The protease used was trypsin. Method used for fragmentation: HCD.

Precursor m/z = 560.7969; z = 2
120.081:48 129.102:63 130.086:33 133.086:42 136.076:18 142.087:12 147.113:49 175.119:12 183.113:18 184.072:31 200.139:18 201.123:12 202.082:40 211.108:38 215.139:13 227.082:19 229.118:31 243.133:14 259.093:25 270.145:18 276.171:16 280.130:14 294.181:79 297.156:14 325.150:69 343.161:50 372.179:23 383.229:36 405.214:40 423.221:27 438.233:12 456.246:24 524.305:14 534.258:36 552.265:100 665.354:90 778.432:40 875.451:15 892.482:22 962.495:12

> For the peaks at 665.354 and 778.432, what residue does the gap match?
Observed 113.078, residue mass 113.084, matched to leucine or isoleucine (L/I).

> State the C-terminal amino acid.
K (lysine).

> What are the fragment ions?
147.113 → y1
294.181 → y2
423.221 → y3
552.265 → y4
665.354 → y5
778.432 → y6
892.482 → y7
142.087 → b1
229.118 → b2
343.161 → b3
456.246 → b4
129.102 → y1-H2O
130.086 → y1-NH3
276.171 → y2-H2O
405.214 → y3-H2O
534.258 → y4-H2O
875.451 → y7-NH3
962.495 → y8-NH3
211.108 → b2-H2O
325.150 → b3-H2O
438.233 → b4-H2O
201.123 → a2
184.072 → internal SN-H2O
202.082 → internal SN
215.139 → internal IE-CO
243.133 → internal IE
259.093 → internal EE
372.179 → internal IEE
120.081 → F immonium

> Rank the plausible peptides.
[+27.9949]-ISNLIEEFK
Probability correct: 90%

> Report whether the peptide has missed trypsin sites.
None present.